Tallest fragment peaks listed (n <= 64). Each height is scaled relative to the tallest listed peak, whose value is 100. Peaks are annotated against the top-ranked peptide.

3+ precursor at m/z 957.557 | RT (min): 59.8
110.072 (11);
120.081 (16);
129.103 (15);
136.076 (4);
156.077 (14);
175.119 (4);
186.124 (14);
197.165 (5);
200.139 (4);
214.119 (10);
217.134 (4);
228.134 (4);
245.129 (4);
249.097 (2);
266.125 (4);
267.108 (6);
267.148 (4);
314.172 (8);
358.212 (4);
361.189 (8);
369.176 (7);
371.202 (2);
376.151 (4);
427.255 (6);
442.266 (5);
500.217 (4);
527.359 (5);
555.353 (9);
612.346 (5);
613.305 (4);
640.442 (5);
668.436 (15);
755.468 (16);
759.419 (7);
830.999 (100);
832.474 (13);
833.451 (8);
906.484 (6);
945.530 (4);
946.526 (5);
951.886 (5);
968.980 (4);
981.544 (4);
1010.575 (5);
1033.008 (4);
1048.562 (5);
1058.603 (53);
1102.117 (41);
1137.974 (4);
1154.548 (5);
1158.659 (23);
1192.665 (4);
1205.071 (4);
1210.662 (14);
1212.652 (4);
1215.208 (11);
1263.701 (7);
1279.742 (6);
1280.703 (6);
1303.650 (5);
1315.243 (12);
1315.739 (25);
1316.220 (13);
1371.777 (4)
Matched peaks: 120.08 immonium F | 136.08 immonium Y | 175.12 y1 | 186.12 int(VN-CO) | 214.12 int(VN) | 314.17 int(IAE) | 427.26 int(IAEL) | 442.27 b4 | 527.36 a5 | 555.35 b5 | 640.44 a6 | 668.44 b6 | 755.47 b7 | 831.00 y14^2+ | 951.89 parent-NH3^3+ | 981.54 y8 | 1058.60 y19^2+ | 1102.12 y20^2+ | 1158.66 y21^2+ | 1192.67 b12-H2O | 1210.66 b12 | 1215.21 y22^2+ | 1315.24 y24^2+ | 1315.74 y24^2+ isotope | 1371.78 y25^2+
Candidates, best first:
1) KIAELLSPGSVDPLTRLVLVNAVYFR (good, 90%)
Mods: none
Source protein: Serpin B6 (SERPINB6, P35237)
Organism: Homo sapiens

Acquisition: The specimen is from Homo sapiens. Precursors were fragmented using HCD.